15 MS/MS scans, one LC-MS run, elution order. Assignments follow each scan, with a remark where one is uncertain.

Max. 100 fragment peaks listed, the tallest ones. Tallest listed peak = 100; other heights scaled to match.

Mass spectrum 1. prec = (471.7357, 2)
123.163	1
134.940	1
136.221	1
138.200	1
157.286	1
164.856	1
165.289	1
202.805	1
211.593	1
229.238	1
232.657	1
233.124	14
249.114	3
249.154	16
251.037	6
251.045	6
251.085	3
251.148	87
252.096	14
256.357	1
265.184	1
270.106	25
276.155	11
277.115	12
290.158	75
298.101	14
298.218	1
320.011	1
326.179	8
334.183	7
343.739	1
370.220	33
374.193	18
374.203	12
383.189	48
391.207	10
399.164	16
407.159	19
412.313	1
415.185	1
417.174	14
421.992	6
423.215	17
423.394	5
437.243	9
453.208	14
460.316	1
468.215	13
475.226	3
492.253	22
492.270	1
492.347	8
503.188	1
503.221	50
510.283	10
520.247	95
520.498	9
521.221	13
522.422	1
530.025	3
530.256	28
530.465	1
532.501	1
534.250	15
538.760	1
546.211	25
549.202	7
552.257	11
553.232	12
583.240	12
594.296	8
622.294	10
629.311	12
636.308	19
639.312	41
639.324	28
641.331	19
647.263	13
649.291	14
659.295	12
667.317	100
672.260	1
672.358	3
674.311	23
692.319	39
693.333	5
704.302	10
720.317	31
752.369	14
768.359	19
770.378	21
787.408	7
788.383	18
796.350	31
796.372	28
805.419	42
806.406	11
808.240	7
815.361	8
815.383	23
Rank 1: HLT[Dehydrated]GEFEK (likely, 80%) or HLTGE[Dehydrated]FEK (long shot, 10%)
The peaks do not settle the modification site.
Species: Homo sapiens
What each peak is (first sequence): {"b2": 251.148, "internal T[Dehydrated]GE-H2O": 252.096, "internal T[Dehydrated]GE": 270.106, "y2": 276.155, "b3": 334.183, "internal LT[Dehydrated]GE": 383.189, "b4": 391.207, "internal T[Dehydrated]GEF": 417.174, "y3": 423.215, "a5": 492.253, "b5": 520.247, "y4-H2O": 534.250, "y4": 552.257, "a6": 639.324, "b6": 667.317, "y6-H2O": 674.311, "y6": 692.319, "a7": 768.359, "y7-H2O": 787.408, "y7-NH3": 788.383, "b7": 796.372, "y7": 805.419}

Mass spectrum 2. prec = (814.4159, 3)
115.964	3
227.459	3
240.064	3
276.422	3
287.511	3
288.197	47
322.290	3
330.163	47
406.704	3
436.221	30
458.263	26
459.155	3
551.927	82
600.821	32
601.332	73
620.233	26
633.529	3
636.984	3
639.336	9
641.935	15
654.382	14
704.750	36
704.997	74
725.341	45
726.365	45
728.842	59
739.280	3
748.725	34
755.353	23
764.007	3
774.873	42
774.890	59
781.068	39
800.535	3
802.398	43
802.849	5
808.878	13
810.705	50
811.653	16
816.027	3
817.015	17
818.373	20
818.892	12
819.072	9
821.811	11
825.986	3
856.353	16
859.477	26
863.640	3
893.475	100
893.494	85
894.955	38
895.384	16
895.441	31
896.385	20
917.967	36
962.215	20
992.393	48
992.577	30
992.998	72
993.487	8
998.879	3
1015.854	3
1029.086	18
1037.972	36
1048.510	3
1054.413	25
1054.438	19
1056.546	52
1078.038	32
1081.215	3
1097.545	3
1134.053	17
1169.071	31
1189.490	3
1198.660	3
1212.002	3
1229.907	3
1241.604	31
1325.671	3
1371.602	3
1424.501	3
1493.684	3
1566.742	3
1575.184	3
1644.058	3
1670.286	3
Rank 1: TVEKPVPSSSGGDAHVPHGSQVIR (very likely, 85%) or none of these (long shot, 15%)
Chemical formula: C104H169N33O35; Error: -8.2 ppm; Explained intensity: 23%; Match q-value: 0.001; Species: Homo sapiens
What each peak is: {"b3": 330.163, "b4": 458.263, "b6": 654.382, "b15 2+": 725.341, "b16 2+": 774.890, "y16 2+": 802.398, "y8": 893.494, "y9": 992.577, "y21 2+": 1056.546, "b23 2+": 1134.053, "b13": 1241.604}

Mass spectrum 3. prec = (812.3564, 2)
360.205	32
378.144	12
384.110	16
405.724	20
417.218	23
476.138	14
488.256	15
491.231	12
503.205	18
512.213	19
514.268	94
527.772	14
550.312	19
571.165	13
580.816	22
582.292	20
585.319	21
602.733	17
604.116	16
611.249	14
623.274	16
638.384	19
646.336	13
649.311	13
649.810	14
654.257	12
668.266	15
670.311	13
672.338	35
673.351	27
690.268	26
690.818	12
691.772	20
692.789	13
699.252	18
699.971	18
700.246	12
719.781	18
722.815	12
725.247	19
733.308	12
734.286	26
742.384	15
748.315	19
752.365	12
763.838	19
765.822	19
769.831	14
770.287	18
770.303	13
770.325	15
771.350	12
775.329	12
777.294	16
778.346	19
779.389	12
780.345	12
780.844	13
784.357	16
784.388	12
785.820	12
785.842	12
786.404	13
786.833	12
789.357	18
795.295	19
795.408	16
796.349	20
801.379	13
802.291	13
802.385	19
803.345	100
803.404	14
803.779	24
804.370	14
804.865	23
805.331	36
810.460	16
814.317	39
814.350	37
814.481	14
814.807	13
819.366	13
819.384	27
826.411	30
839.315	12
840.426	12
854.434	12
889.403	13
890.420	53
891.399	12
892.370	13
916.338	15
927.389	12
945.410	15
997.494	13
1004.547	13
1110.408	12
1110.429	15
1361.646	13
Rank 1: QLGC[Carbamidomethyl]GW[Dioxidation]AM[Oxidation]SAPGNAR (very likely, 85%) or none of these (long shot, 15%)
Chemical formula: C65H102N22O23S2; Error: +3.3 ppm; Explained intensity: 31%; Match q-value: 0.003; Species: Homo sapiens
What each peak is: {"y3": 360.205, "y4": 417.218, "y5": 514.268, "y6": 585.319, "y12-H2O 2+": 654.257, "y7": 672.338, "y13 2+": 691.772, "b6": 734.286, "y14 2+": 748.315, "p-CH4SO 2+": 780.345, "p-CH4SO 2+ M+1": 780.844, "y8-H2O": 801.379, "p-H2O 2+": 803.345, "b7": 805.331, "y8": 819.384, "y9-CH4SO": 826.411, "y9": 890.420, "b10": 1110.429}

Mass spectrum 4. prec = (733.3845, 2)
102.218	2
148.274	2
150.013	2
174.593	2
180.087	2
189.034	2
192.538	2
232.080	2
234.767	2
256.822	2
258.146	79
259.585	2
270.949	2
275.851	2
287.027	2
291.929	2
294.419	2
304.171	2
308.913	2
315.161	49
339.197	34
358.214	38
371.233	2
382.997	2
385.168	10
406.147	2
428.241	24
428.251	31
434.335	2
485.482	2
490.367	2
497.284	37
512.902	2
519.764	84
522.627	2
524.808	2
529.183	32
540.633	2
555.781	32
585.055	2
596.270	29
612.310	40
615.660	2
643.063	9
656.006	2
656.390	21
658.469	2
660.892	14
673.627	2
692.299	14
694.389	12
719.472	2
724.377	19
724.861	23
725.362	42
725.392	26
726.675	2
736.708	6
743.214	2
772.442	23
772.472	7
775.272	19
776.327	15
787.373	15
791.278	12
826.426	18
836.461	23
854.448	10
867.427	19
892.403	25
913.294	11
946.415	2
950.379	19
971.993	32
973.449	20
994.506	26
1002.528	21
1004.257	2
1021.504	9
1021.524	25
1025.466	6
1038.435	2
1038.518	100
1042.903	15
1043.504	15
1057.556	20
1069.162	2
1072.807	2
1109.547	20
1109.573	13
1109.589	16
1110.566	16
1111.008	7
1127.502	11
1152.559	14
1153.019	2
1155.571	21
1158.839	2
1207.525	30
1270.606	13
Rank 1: no reliable match

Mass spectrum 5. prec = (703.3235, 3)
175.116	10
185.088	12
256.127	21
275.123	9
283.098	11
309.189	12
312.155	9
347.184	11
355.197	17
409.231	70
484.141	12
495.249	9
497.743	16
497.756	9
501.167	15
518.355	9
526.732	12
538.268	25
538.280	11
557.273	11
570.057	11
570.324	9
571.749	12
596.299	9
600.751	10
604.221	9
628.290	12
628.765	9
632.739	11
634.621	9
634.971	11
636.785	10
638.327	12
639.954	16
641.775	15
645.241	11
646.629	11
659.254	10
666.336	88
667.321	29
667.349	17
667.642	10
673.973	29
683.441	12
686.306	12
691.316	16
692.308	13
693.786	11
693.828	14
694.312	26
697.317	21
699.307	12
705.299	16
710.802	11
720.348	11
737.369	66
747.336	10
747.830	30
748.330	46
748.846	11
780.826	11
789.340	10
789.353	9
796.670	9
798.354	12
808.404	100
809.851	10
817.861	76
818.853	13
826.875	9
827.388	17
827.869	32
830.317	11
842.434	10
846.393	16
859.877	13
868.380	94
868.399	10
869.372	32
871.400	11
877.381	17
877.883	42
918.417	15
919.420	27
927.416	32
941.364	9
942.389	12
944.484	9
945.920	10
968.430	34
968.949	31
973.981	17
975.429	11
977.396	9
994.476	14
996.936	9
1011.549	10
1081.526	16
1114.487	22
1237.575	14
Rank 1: ATTVTGT[Dehydrated]PC[Carbamidomethyl]QDWAAQEPHR (toss-up, 60%) or ATTVT[Dehydrated]GTPC[Carbamidomethyl]QDWAAQEPHR (long shot, 20%) or none of these (long shot, 20%)
The peaks do not settle the modification site.
Species: Homo sapiens
What each peak is (first sequence): {"y1": 175.116, "b3-H2O": 256.127, "b4-H2O": 355.197, "y3": 409.231, "y8 2+": 497.743, "y4": 538.268, "b7-H2O": 596.299, "y5": 666.336, "p-H2O 3+": 697.317, "y11 2+": 699.307, "y6-NH3": 720.348, "y6": 737.369, "y12 2+": 747.830, "y12 2+ M+1": 748.330, "y13-NH3 2+": 780.826, "y13 2+": 789.353, "y7": 808.404, "y14 2+": 817.861, "y15-NH3 2+": 859.877, "y15 2+": 868.380, "b9": 871.400, "y17 2+": 968.430, "y8": 994.476, "b11": 1114.487, "y10": 1237.575}

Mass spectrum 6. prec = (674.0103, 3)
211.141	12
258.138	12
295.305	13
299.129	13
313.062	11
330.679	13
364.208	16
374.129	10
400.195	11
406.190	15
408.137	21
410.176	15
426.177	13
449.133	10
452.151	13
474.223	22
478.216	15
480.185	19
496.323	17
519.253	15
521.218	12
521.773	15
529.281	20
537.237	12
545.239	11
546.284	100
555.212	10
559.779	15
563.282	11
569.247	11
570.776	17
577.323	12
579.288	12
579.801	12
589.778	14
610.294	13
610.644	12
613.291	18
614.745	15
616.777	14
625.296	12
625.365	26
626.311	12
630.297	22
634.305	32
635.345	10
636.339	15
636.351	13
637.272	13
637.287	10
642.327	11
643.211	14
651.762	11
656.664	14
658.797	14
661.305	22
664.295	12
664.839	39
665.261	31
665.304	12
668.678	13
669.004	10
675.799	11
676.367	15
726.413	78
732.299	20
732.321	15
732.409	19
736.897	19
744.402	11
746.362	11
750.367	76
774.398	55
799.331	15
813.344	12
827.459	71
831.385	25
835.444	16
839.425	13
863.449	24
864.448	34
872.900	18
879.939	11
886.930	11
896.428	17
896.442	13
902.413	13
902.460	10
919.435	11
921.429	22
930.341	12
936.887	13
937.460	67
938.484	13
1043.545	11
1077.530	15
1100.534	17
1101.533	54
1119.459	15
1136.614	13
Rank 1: TKDEYLIN[Deamidated]SQTTEHIVK (toss-up, 55%) or TKDEYLINSQ[Deamidated]TTEHIVK (toss-up, 40%)
The peaks do not settle the modification site.
Species: Homo sapiens
What each peak is (first sequence): {"internal DEY": 408.137, "b4": 474.223, "y4": 496.323, "y10-NH3 2+": 570.776, "y10 2+": 579.288, "y5": 625.365, "b5": 637.287, "y6": 726.413, "b6": 750.367, "y7": 827.459, "b14 2+": 831.385, "b7": 863.449, "y15-H2O 2+": 886.930, "b16 2+": 937.460, "y8-NH3": 938.484}

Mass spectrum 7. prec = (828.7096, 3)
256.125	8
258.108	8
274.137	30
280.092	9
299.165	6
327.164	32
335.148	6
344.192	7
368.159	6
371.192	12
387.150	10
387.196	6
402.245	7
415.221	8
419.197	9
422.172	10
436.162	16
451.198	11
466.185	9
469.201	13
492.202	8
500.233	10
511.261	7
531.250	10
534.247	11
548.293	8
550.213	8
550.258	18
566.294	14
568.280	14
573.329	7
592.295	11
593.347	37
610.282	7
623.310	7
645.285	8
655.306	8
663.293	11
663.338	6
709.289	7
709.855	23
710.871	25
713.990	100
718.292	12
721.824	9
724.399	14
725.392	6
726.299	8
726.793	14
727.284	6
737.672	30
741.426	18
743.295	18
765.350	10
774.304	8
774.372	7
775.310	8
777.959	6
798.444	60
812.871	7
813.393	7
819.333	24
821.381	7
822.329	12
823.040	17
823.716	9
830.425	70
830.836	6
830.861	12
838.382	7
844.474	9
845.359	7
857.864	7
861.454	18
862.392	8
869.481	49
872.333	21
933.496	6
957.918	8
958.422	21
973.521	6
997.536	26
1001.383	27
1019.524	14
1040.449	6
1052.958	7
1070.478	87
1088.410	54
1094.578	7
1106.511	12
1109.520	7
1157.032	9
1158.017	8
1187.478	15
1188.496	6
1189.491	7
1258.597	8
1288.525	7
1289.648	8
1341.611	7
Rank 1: TATAPQLDDEEMYSAHMPAHLR (very likely, 90%)
Chemical formula: C105H162N30O36S2; Error: -5.6 ppm; Explained intensity: 18%; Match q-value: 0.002; Species: Homo sapiens
What each peak is: {"b3-H2O": 256.125, "b3": 274.137, "b4-H2O": 327.164, "y5": 593.347, "y12 2+": 721.824, "y6": 724.399, "p-NH3 3+": 823.040, "y7": 861.454, "y16 2+": 957.918, "y9": 1019.524, "y18 2+": 1070.478}

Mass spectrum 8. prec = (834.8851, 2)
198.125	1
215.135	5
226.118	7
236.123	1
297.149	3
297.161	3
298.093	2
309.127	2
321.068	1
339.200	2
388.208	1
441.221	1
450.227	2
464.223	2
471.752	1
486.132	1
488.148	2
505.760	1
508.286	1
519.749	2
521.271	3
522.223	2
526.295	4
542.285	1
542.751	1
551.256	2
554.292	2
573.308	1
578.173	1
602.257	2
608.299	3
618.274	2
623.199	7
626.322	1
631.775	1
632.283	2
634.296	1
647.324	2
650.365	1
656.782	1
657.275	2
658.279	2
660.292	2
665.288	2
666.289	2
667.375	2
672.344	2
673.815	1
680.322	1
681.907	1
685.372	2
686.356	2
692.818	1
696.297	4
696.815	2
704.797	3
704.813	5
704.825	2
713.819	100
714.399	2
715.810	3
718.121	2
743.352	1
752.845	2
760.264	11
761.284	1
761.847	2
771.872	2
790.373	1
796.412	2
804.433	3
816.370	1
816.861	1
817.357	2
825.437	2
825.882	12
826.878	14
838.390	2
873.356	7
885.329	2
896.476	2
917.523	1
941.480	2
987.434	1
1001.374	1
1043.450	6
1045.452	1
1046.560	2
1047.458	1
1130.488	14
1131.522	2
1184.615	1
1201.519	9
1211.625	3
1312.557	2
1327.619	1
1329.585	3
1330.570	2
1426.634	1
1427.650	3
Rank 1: ELPQASGLLHHC[Carbamidomethyl]C[Carbamidomethyl]F (near certain, 99%)
Chemical formula: C72H109N21O21S2; Error: +0.5 ppm; Explained intensity: 62%; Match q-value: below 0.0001; Species: Homo sapiens
What each peak is: {"internal PQ-CO": 198.125, "a2": 215.135, "internal PQ": 226.118, "internal HC[Carbamidomethyl]": 298.093, "internal C[Carbamidomethyl]C[Carbamidomethyl]": 321.068, "internal LPQ": 339.200, "internal LHH": 388.208, "b4-H2O": 450.227, "b5-H2O": 521.271, "y8 2+": 522.223, "internal PQASGL": 554.292, "b6-H2O": 608.299, "y4": 623.199, "b6": 626.322, "y11-NH3 2+": 656.782, "y11 2+": 665.288, "y12-H2O 2+": 704.813, "y12 2+": 713.819, "b13-H2O 2+": 743.352, "y5": 760.264, "y13-NH3 2+": 761.847, "b8": 796.412, "p-H2O 2+": 825.882, "y6": 873.356, "y8": 1043.450, "b10": 1046.560, "y9": 1130.488, "y10": 1201.519, "y11-NH3": 1312.557, "y11": 1329.585, "y12": 1426.634}

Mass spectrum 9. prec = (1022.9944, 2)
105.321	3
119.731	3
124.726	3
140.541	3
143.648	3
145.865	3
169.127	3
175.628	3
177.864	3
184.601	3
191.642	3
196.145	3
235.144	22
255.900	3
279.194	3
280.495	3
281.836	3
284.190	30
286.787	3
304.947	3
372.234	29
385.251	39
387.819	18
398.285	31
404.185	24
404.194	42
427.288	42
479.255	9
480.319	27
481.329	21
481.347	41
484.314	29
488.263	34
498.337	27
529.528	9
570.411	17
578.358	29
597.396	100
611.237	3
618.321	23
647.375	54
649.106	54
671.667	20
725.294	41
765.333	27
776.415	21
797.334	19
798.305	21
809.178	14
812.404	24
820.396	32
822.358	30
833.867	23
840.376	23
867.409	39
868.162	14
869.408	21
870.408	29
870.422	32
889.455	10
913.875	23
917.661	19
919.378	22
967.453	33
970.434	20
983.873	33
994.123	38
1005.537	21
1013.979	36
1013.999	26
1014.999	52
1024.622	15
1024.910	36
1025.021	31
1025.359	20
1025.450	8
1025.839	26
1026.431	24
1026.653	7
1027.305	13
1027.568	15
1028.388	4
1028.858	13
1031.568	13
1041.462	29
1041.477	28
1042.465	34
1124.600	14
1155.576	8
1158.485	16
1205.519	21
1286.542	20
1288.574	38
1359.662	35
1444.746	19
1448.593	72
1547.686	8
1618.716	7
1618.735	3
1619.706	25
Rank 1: no peptide assigned

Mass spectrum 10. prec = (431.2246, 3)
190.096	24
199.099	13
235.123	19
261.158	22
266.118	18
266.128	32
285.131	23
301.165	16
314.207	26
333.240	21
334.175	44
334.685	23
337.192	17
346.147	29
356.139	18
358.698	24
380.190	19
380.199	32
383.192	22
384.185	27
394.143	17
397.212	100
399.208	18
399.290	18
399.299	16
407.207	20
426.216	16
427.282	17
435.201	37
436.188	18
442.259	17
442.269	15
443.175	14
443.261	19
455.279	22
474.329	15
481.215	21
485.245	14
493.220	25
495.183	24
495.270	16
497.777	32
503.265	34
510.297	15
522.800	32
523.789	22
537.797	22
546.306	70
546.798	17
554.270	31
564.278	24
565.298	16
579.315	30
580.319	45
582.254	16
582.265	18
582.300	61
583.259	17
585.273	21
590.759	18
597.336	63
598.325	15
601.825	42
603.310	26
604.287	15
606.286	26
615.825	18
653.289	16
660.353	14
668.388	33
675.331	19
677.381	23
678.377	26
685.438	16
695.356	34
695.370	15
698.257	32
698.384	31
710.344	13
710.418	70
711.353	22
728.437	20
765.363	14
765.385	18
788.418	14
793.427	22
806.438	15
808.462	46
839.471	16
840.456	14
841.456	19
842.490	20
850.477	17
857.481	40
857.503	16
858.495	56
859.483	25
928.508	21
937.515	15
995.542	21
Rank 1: AEPHFLSILQH (near certain, 99%)
Chemical formula: C60H90N16O16; Error: -15.5 ppm; Explained intensity: 34%; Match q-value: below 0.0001; Species: Homo sapiens
What each peak is: {"internal LSI": 314.207, "y3-NH3": 380.190, "y3": 397.212, "a4": 407.207, "b4": 435.201, "internal SILQ": 442.269, "internal PHFL": 495.270, "y8 2+": 497.777, "y4": 510.297, "y9-NH3 2+": 537.797, "y9 2+": 546.306, "a5": 554.270, "y5-H2O": 579.315, "y5-NH3": 580.319, "b5": 582.265, "internal PHFLS": 582.300, "y5": 597.336, "y10-H2O 2+": 601.825, "b6": 695.356, "y6": 710.418, "y7-H2O": 839.471, "y7-NH3": 840.456, "y7": 857.481}

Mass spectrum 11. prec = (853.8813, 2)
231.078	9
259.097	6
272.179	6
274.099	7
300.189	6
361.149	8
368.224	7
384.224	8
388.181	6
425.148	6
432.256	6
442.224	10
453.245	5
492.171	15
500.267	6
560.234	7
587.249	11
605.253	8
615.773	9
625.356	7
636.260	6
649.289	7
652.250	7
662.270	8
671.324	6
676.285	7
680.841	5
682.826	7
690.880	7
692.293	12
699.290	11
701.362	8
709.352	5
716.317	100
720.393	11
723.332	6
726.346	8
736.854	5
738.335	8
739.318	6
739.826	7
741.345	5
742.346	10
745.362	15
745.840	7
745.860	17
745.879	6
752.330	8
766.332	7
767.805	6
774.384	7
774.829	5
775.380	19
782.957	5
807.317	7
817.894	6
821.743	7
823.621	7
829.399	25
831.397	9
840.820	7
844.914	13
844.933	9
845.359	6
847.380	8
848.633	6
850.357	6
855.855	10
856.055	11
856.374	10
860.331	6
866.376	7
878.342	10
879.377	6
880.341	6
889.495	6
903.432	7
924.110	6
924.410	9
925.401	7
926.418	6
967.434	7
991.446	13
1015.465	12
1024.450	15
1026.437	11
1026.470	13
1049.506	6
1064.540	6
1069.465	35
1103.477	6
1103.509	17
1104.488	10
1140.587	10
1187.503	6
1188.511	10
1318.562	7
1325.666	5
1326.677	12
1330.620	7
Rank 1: DGGFDLSDALPDNENK (very likely, 85%) or none of these (long shot, 15%)
Chemical formula: C71H107N19O30; Error: +2.9 ppm; Explained intensity: 26%; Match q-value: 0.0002; Species: Homo sapiens
What each peak is: {"b5": 492.171, "b6-H2O": 587.249, "b6": 605.253, "b7": 692.293, "y6-NH3": 699.290, "y6": 716.317, "b8": 807.317, "y7": 829.399, "p-NH3 2+": 845.359, "a9": 850.357, "b9-H2O": 860.331, "b9": 878.342, "b10": 991.446, "y9": 1015.465, "y12": 1330.620}

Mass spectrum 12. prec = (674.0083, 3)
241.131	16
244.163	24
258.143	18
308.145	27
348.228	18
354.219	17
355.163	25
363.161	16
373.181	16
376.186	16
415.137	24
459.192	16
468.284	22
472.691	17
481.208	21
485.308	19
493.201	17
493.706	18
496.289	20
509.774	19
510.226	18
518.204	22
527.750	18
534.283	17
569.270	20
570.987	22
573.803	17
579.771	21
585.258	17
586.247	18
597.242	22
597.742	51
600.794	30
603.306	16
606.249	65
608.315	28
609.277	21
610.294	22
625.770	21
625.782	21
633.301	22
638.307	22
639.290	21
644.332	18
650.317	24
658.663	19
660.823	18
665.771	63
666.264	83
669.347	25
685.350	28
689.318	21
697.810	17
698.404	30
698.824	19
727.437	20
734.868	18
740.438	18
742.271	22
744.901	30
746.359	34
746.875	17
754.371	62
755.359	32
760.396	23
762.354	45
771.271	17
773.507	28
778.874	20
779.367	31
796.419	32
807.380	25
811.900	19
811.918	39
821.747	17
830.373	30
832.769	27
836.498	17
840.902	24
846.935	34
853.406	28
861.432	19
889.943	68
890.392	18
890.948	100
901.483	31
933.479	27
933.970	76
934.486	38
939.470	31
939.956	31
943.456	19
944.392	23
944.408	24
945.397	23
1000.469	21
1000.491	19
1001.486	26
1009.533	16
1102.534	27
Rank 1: AAVSALLEQHGLQGDVAFGH (likely, 70%) or none of these (long shot, 30%)
What each peak is: {"y11 2+": 569.270, "y12 2+": 633.301, "y13-NH3 2+": 689.318, "y13 2+": 697.810, "y14 2+": 754.371, "y8": 830.373, "y17 2+": 889.943, "y18 2+": 939.470, "y9": 943.456, "y10": 1000.491}

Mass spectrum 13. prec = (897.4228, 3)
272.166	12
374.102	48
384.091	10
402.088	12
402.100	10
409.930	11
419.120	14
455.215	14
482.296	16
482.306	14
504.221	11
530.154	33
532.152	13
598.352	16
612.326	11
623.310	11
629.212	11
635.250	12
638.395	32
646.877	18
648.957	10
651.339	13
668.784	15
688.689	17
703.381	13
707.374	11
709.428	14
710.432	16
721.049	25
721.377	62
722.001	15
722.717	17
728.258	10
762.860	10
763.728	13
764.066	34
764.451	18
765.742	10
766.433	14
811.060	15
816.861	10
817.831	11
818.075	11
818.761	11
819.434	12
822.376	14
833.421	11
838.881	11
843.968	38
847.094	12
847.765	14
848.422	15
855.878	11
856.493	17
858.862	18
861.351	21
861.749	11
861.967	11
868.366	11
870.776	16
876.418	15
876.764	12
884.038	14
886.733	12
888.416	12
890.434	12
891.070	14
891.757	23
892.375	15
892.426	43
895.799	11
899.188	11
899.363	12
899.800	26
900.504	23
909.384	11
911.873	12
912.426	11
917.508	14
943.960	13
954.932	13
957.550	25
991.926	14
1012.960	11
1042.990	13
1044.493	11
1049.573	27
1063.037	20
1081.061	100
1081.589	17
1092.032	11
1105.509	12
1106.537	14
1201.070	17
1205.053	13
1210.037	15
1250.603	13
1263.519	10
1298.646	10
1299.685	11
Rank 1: C[Trioxidation]SYQPTM[Oxidation]EGVHTVHVTFAGVPIPR (likely, 80%) or none of these (long shot, 20%)
What each peak is: {"a3": 374.102, "b3-H2O": 384.091, "b3": 402.100, "y4": 482.306, "b4": 530.154, "y6": 638.395, "y12 2+": 646.877, "y7": 709.428, "b6": 728.258, "y21 3+": 763.728, "y21 3+ M+1": 764.066, "b14 2+": 817.831, "y16 2+": 843.968, "y23 3+": 847.094, "y8": 856.493, "b15-NH3 2+": 858.862, "p-NH3 3+": 891.757, "b16-NH3 2+": 909.384, "y9": 957.550, "y20 2+": 1081.061, "b22-H2O 2+": 1201.070, "b22 2+": 1210.037}

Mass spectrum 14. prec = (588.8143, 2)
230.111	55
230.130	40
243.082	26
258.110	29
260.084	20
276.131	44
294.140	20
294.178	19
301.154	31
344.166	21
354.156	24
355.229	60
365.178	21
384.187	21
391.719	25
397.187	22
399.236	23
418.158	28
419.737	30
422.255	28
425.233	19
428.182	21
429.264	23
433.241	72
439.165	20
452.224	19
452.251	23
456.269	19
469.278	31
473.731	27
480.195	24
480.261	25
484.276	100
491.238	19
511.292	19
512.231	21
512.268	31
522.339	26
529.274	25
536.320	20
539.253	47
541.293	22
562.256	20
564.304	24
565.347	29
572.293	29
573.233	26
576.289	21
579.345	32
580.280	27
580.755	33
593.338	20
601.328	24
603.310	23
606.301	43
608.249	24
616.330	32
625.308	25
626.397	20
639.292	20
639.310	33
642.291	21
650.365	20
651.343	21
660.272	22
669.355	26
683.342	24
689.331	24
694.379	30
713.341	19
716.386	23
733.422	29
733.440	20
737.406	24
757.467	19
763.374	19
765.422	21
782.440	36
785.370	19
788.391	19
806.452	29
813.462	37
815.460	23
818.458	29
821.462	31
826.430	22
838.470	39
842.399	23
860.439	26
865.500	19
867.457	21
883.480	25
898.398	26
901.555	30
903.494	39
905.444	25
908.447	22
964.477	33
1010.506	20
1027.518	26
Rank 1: LLQELNATQF (toss-up, 55%) or none of these (toss-up, 45%)
What each peak is: {"y2-H2O": 276.131, "y2": 294.140, "b3": 355.229, "b4": 484.276, "y5-H2O": 562.256, "b5-H2O": 579.345, "y5": 580.280, "b6-NH3": 694.379, "b7-NH3": 765.422, "b7": 782.440, "b8": 883.480}

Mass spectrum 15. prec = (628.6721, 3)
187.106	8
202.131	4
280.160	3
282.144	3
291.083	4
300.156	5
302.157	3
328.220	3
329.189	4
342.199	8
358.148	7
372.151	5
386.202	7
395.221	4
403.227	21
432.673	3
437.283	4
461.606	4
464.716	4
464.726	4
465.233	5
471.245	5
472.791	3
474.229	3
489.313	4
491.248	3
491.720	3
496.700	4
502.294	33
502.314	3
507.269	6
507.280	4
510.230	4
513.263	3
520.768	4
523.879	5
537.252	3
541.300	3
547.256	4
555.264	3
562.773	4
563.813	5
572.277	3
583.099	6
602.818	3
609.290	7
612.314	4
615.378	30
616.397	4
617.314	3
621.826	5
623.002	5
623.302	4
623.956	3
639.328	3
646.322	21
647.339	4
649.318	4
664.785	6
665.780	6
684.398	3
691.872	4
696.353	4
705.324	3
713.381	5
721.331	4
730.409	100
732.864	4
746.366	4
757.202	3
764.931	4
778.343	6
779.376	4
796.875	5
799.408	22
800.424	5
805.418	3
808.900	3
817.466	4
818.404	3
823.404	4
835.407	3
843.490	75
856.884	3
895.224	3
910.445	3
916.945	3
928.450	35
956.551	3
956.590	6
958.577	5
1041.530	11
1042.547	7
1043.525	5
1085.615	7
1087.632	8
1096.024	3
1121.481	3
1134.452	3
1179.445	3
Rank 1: GHYTIGK[Acetyl]EIIDLVLDR (very likely, 90%)
Chemical formula: C85H138N22O26; Error: -11.0 ppm; Explained intensity: 54%; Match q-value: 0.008
What each peak is: {"internal K[Acetyl]E-H2O": 282.144, "internal K[Acetyl]E": 300.156, "internal IID": 342.199, "b3": 358.148, "y3-NH3": 386.202, "y3": 403.227, "b8 2+": 464.726, "internal EIID": 471.245, "y4": 502.294, "b5": 572.277, "y5": 615.378, "p-NH3 3+": 623.002, "b12 2+": 691.872, "y6-NH3": 713.381, "y6": 730.409, "b7": 799.408, "y7": 843.490, "b8-H2O": 910.445, "b8": 928.450, "b9": 1041.530, "y9": 1085.615}

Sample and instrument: Taxon: Homo sapiens. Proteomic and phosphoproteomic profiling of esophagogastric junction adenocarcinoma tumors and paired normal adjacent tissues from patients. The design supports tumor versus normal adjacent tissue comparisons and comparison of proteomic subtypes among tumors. Sample conditions: material: esophagogastric junction tissue. Proteins were digested with trypsin. The instrument in this experiment was autoflex.